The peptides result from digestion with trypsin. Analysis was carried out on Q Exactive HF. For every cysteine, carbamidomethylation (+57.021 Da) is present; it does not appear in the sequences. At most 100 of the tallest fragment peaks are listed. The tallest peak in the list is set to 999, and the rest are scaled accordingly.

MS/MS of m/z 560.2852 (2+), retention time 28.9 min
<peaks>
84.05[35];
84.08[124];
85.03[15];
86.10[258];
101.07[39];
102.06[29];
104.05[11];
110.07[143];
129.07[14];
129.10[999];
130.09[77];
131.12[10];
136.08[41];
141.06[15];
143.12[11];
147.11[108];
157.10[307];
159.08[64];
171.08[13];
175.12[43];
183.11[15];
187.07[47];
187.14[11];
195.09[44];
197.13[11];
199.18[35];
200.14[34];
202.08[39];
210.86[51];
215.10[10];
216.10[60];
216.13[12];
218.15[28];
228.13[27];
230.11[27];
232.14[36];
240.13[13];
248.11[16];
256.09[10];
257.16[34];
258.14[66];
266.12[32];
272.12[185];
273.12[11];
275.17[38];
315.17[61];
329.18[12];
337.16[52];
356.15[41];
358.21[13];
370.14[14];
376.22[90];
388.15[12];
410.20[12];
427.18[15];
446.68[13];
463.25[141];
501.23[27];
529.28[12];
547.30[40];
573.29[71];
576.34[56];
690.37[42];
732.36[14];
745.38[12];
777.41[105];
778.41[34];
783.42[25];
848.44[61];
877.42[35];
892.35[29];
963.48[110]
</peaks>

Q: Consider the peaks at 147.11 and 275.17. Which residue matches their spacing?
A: It works out to 128.06, which fits glutamine (Q) (residue mass 128.06).

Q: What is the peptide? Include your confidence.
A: {"GVDASNLSTQK": "almost certain"}

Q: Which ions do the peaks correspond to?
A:
mz,ion
84.05,immonium Q-NH3
84.08,immonium K-NH3
86.10,immonium L/I
101.07,immonium Q
129.10,a2
130.09,y1-NH3
141.06,internal AS-H2O
147.11,y1
157.10,b2
159.08,internal AS
187.07,internal DA
200.14,internal NL-CO
202.08,internal SN
215.10,internal VD
228.13,internal NL
230.11,internal TQ
257.16,y2-H2O
258.14,y2-NH3
272.12,b3
275.17,y2
315.17,internal SNL
358.21,y3-H2O
376.22,y3
388.15,internal DASN
463.25,y4
576.34,y5
690.37,y6
777.41,y7
848.44,y8
963.48,y9

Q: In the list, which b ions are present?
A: b2 and b3.

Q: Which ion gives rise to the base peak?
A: Ion a2 is the peak at m/z 129.10: the first 2 residues (GV), charge 1+, minus CO.